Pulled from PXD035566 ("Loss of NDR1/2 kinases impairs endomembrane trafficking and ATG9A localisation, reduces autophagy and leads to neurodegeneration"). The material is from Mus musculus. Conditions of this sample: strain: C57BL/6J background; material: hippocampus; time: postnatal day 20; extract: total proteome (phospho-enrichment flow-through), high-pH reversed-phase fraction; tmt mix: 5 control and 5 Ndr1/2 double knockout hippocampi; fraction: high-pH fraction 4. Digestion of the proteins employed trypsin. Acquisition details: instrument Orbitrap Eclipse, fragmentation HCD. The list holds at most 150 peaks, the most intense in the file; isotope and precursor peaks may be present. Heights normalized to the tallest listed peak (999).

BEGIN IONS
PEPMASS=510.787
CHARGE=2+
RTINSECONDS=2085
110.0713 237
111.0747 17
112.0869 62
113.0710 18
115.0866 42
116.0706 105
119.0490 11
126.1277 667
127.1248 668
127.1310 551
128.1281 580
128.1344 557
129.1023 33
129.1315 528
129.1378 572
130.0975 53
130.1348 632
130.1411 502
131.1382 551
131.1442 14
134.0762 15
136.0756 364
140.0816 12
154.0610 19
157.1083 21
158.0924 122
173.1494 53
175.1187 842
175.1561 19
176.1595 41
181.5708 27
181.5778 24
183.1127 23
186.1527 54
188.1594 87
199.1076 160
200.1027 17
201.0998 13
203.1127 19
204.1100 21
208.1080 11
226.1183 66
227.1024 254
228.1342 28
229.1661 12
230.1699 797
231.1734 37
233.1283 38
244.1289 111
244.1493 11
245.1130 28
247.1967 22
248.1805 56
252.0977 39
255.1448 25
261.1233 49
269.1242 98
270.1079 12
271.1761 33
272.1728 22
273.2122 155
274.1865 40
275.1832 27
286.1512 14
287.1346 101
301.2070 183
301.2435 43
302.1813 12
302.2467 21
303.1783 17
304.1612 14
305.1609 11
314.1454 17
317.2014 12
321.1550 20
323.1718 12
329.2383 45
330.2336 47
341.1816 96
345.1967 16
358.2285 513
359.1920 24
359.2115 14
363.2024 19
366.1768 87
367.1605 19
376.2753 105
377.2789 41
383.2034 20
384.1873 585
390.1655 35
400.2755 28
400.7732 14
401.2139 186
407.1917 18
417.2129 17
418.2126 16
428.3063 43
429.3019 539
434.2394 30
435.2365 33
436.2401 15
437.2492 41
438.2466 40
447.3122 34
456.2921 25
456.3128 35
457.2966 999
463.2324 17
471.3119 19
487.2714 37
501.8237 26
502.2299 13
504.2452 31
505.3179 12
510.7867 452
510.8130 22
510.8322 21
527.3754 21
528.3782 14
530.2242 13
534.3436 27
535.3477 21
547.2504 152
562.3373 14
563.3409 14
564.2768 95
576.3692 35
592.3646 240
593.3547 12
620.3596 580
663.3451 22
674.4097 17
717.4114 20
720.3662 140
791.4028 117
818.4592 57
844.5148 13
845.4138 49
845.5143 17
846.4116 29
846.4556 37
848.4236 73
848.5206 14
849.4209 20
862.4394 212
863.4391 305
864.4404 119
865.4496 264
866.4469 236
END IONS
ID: (tmt)-AGVYPER 99%
PTMs: a TMT 6/10/11-plex tag on the N-terminus
Formula: C43[13C]4H74N11[15N]O13
Monoisotopic mass: 1019.5603 Da
Bond coverage: 6 of 6
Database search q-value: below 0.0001
Protein: Dynamin-1 (Dnm1, P39053)
Species: Mus musculus
Neutral mass: 1019.559 Da
Residues the ladder does not order: none
Peak identities: 457.2966: b3+ | 175.1187: y1+ | 230.1699: whole tag | 127.1248: reporter | 126.1277: reporter | 130.1348: reporter | 384.1873: y3-NH3+ | 128.1281: reporter | 620.3596: b4+ | 129.1378: reporter | 128.1344: reporter | 127.1310: reporter | 131.1382: reporter | 429.3019: a3+ | 129.1315: reporter | 358.2285: b2+ | 130.1411: reporter | 510.7867: precursor++ | 136.0756: Y immonium | 227.1024: internal-PE | 592.3646: a4+ | 401.2139: y3+ | 301.2070: b1+ | 199.1076: internal-PE-CO | 273.2122: a1+ | 547.2504: y4-NH3+ | 720.3662: y6+ | 158.0924: y1-NH3+ | 287.1346: y2-NH3+ | 564.2768: y4+ | 112.0869: R-NH3 immonium | 818.4592: a6+ | 261.1233: internal-YP | 330.2336: a2+ | 233.1283: internal-YP-CO | 846.4556: b6+ | 231.1734: whole tag 13C | 390.1655: internal-YPE | 663.3451: y5+ | 157.1083: y1-H2O+ | 383.2034: y3-H2O+ | 717.4114: b5+ | 417.2129: internal-GVYP | 131.1442: reporter | 286.1512: y2-H2O+ | 304.1612: y2+ | 323.1718: y5-H2O++